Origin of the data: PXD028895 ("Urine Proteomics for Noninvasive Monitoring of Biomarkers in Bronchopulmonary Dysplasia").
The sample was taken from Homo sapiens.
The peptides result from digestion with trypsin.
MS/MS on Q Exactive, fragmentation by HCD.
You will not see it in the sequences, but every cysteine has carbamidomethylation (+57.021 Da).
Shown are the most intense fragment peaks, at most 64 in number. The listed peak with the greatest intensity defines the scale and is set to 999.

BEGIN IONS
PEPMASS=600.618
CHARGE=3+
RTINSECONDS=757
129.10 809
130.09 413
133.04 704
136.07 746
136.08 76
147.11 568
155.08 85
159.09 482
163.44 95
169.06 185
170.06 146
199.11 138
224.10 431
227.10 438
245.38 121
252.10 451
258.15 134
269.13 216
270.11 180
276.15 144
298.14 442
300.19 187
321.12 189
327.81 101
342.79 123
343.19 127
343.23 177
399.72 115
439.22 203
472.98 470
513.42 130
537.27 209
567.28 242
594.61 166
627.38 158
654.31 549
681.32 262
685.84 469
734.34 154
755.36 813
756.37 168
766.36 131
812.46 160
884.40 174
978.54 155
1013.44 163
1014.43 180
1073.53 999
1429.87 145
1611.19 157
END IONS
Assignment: WRKGVCEETSGAYEK (99%)
Calculated mass: 1798.8308 Da
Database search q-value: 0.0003
Protein: Protein AMBP (AMBP, P02760)
Protein's organism: Homo sapiens
Fragment assignments: y1 at 147.11, y2 at 276.15, y3 at 439.22, y5 at 567.28, y6 at 654.31, y7 at 755.36, y8 at 884.40, y9 at 1013.44, b2 at 343.19, b5 at 627.38, b12²⁺ at 681.32, y1-H2O at 129.10, y1-NH3 at 130.09, y2-H2O at 258.15, p-H2O³⁺ at 594.61, imm C(cam) at 133.04, imm Y at 136.07, imm W at 159.09, y9 isotope at 1014.43